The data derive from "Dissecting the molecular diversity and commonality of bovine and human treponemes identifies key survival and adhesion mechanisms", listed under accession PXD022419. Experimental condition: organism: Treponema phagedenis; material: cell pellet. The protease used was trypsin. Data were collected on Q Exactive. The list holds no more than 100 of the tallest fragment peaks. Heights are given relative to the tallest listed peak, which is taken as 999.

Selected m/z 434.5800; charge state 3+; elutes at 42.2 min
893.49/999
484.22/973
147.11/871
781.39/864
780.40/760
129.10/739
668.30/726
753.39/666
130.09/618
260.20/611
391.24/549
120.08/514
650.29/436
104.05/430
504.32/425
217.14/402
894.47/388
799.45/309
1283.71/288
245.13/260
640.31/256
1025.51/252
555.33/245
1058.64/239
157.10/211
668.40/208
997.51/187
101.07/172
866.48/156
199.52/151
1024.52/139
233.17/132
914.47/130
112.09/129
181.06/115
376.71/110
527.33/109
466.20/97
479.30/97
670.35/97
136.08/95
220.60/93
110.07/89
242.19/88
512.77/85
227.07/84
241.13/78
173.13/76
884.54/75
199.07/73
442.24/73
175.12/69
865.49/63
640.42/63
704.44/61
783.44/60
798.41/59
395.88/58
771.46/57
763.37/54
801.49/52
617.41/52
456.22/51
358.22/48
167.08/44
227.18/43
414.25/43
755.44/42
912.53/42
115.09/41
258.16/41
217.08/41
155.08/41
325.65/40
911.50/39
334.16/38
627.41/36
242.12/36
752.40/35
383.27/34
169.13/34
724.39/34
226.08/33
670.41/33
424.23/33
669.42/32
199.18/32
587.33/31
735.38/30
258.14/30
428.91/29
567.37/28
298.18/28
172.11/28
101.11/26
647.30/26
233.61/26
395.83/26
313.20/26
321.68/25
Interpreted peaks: y1 +K at 147.11 | y2 +L at 260.20 | y3 +M at 391.24 | y4 +I at 504.32 | y5 +L at 617.41 | y6 +S at 704.44 | y7 +P at 801.49 | y8^2 +R at 479.30 | y9 +T at 1058.64 | y10^2 +D at 587.33 | b7 at 798.41 | b8 +I at 911.50 | y1-H2O at 129.10 | y1-NH3 at 130.09 | y2-H2O at 242.19 | b2-H2O at 226.08 | b2-NH3 at 227.07 | b4-NH3 at 484.22 | b4-H2O^2 at 242.12 | b6-NH3 at 668.30 | b6-H2O^2 at 334.16 | b7-H2O at 780.40 | b7-NH3 at 781.39 | b8-H2O at 893.49 | b8-NH3 at 894.47 | b9-H2O at 1024.52 | b9-NH3 at 1025.51 | b9-H2O^2 at 512.77 | a1 at 101.07 | internal DT-H2O at 199.07 | internal LI-CO at 199.18 | internal DT at 217.08 | internal IM-CO at 217.14 | internal LI at 227.18 | internal IM at 245.13 | internal TR at 258.16 | internal PSL at 298.18 | internal LIM at 358.22 | internal TRPS at 442.24 | immonium K at 101.11 | immonium M at 104.05 | immonium R-NH3 at 112.09
Putative peptide: QDTRPSLIMLK
ID confidence: 99%
Other possibilities: none in contention
Error: +0.7 ppm